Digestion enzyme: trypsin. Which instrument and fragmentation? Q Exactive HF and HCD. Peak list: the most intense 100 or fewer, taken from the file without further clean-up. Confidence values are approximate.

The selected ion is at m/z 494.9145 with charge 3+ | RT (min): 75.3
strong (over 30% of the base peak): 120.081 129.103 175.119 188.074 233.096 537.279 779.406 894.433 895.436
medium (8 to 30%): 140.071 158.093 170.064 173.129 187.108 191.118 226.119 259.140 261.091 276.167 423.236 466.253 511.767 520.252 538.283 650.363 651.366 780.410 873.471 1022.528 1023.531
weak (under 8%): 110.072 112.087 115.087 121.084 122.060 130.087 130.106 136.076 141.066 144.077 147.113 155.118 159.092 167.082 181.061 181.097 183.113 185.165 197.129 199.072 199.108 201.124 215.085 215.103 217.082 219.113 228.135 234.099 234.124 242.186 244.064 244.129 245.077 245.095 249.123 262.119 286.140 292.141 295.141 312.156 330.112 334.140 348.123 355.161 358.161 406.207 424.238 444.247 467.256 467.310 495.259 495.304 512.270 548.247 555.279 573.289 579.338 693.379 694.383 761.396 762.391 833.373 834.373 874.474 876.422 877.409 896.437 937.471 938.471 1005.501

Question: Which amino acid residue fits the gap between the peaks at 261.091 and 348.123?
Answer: They sit 87.032 apart, and that matches serine (S) (residue mass 87.032).

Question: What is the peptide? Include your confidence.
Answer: MESLKDEINFTR
Estimated confidence: 99%
Close rivals: none close

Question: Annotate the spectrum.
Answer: [(112.09, "R-NH3 immonium"), (120.08, "F immonium"), (121.08, "F immonium M+1"), (158.09, "y1-NH3"), (173.13, "SL-CO internal"), (175.12, "y1"), (183.11, "SL-H2O internal"), (199.07, "ES-H2O internal"), (201.12, "SL internal"), (217.08, "ES internal"), (228.14, "IN internal"), (233.10, "a2"), (234.10, "a2 M+1"), (234.12, "NF-CO internal"), (242.19, "LK internal"), (244.13, "KD internal"), (245.08, "DE internal"), (249.12, "FT internal"), (259.14, "y2-NH3"), (261.09, "b2"), (262.12, "NF internal"), (276.17, "y2"), (330.11, "b3-H2O"), (348.12, "b3"), (358.16, "DEI internal"), (406.21, "y3-NH3"), (423.24, "y3"), (424.24, "y3 M+1"), (444.25, "SLKD internal"), (511.77, "y8 2+"), (512.27, "y8 2+ M+1"), (520.25, "y4-NH3"), (537.28, "y4"), (538.28, "y4 M+1"), (650.36, "y5"), (651.37, "y5 M+1"), (761.40, "y6-H2O"), (779.41, "y6"), (780.41, "y6 M+1"), (833.37, "b7"), (834.37, "b7 M+1"), (876.42, "y7-H2O"), (877.41, "y7-NH3"), (894.43, "y7"), (895.44, "y7 M+1"), (896.44, "y7 M+2"), (1005.50, "y8-NH3"), (1022.53, "y8"), (1023.53, "y8 M+1")]

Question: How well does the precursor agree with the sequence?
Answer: The computed m/z is 494.9134; the error is therefore +2.2 ppm.

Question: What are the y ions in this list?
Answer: y1, y2, y3, y4, y5, y6, y7 and y8.

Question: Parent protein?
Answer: Keratin, type II cytoskeletal 4 (Krt4, P07744), residues 271 to 282.

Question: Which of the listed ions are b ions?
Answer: b2, b3 and b7.